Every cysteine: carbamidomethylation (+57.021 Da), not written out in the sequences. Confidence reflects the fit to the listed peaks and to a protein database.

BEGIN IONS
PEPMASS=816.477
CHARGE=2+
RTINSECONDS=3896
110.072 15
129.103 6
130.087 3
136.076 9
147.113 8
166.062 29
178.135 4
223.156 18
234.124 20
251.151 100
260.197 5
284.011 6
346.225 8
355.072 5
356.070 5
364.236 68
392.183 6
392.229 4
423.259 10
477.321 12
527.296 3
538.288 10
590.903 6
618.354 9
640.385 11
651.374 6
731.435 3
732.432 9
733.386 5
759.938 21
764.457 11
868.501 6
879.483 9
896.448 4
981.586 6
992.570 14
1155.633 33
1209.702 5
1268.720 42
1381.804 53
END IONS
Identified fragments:
* 110.072 = imm H
* 129.103 = y1-H2O
* 130.087 = y1-NH3
* 136.076 = imm Y
* 147.113 = y1
* 223.156 = a2
* 251.151 = b2
* 260.197 = y2
* 346.225 = b3-H2O
* 364.236 = b3
* 392.183 = internal-YLD
* 423.259 = y3
* 477.321 = b4
* 527.296 = internal-HLLY
* 538.288 = y4
* 640.385 = b5
* 651.374 = y5
* 759.938 = y12++
* 764.457 = y6
* 868.501 = b7
* 879.483 = y7
* 981.586 = b8
* 992.570 = y8
* 1155.633 = y9
* 1209.702 = b10
* 1268.720 = y10
* 1381.804 = y11
Putative IDs:
#1 IHLLYLDLLDYLK (confidence 0.99)
Modified residues: none | Elemental formula: C80H126N16O20 | Cleavages seen: 12 of 12 | Protein match: Coiled-coil domain-containing protein 183 (CCDC183, Q5T5S1) | Protein positions: 168-180 | Organism: Homo sapiens | Measured neutral mass: 1630.939 Da

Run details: The specimen is from Homo sapiens. Fragmentation | HCD.